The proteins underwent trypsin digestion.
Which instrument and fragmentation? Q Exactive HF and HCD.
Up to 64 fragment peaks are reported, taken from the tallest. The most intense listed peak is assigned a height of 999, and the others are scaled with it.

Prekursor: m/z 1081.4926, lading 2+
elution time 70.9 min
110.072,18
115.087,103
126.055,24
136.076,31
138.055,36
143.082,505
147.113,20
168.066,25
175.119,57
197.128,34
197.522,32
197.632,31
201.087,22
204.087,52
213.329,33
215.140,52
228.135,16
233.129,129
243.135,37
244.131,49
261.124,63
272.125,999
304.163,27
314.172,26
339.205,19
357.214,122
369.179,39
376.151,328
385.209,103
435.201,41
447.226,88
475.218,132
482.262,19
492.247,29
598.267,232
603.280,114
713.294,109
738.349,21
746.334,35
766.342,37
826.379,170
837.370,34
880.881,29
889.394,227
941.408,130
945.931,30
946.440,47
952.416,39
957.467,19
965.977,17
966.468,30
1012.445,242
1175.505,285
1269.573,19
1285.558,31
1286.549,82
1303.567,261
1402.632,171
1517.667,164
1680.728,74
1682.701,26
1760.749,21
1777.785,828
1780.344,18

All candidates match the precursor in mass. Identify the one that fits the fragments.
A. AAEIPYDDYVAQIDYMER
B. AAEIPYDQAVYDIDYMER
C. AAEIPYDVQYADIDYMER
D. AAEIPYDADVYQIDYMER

C fits best. Matched b and y fragment ions: 16 for A, 17 for B, 20 for C and 16 for D.

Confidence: confident
Fragment annotation: 175.119: y1; 304.163: y2; 435.201: y3; 598.267: y4; 713.294: y5; 826.379: y6; 941.408: y7; 1012.445: y8; 1175.505: y9; 1303.567: y10; 1402.632: y11; 1517.667: y12; 1680.728: y13; 1777.785: y14; 889.394: y14^2; 945.931: y15^2; 143.082: b2; 272.125: b3; 385.209: b4; 482.262: b5; 1285.558: y10-18; 1286.549: y10-17; 1760.749: y14-17; 880.881: y14-17^2; 115.087: a2; 244.131: a3; 357.214: a4; 201.087: int. AE; 215.140: int. EI-28; 228.135: int. VQ; 233.129: int. PY-28; 243.135: int. EI; 261.124: int. PY; 314.172: int. AEI; 376.151: int. PYD; 475.218: int. PYDV; 603.280: int. PYDVQ; 766.342: int. PYDVQY; 136.076: imm. Y; 946.440: y15^2 13C